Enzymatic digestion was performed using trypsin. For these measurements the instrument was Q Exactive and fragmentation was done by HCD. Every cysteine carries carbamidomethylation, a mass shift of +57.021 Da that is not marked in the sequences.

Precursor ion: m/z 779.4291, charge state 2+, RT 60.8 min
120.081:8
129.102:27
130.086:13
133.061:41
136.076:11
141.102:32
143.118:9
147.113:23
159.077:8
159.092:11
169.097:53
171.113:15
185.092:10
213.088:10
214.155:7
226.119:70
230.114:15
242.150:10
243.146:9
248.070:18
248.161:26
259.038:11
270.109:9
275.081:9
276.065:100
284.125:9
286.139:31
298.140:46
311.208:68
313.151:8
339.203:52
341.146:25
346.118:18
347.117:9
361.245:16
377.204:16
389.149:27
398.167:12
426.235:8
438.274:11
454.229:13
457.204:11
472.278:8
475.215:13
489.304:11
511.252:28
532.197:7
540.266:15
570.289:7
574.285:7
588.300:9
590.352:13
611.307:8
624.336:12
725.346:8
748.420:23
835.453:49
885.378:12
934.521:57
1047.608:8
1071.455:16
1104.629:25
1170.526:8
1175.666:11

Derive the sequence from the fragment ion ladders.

At charge 2+, a precursor m/z of 779.4291 gives a neutral mass of 1556.844 Da.

y ladder, read from the C-terminal end, beginning with water plus a proton (19.018):
y1 147.113: +128.095 = K
y2 248.161: +101.048 = T
y3 361.245: +113.084 = L/I
y4 489.304: +128.059 = Q
y5 590.352: +101.048 = T
y7 748.420: +158.068 = maybe A + S, or G + T; order not shown
y8 835.453: +87.033 = S
y9 934.521: +99.068 = V
y10 1047.608: +113.087 = L/I
y11 1104.629: +57.021 = G
y12 1175.666: +71.037 = A
The last y ion falls 382.18 short of MH+, which corresponds to a gap, not read here

The b ladder begins at 1.007 (a proton) and is read from the N-terminus:
b2 171.113: +170.106 = maybe A + V, or G + L/I; order not shown
b3 286.139: +115.026 = D
b5 454.229: +168.090 = maybe A + P; order not shown
b6 511.252: +57.023 = G
b7 624.336: +113.084 = L/I

Joining the ladders at b 286.139 and y 1175.666: 97.05 = P

So far the sequence reads [170.106]DPAGLVS[158.068]TQLTK, with masses in place of the unread parts. I and L are not distinguished.

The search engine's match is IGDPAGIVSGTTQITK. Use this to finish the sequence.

IG accounts for the 170.106 gap (calc. 170.106).
GT accounts for the 158.068 gap (calc. 158.069).
The whole peptide comes to 1556.841 Da, against 1556.844 measured.

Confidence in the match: 99%
Peak assignments:
129.102  y1-H2O
130.086  y1-NH3
143.118  a2
147.113  y1
171.113  b2
226.119  PAG internal
242.150  AGI internal
248.161  y2
270.109  GDP internal
284.125  DPA internal
286.139  b3
339.203  PAGI internal
341.146  GDPA internal
361.245  y3
426.235  a5
438.274  PAGIV internal
454.229  b5
472.278  y4-NH3
489.304  y4
511.252  b6
590.352  y5
624.336  b7
748.420  y7
835.453  y8
934.521  y9
1047.608  y10
1104.629  y11
1175.666  y12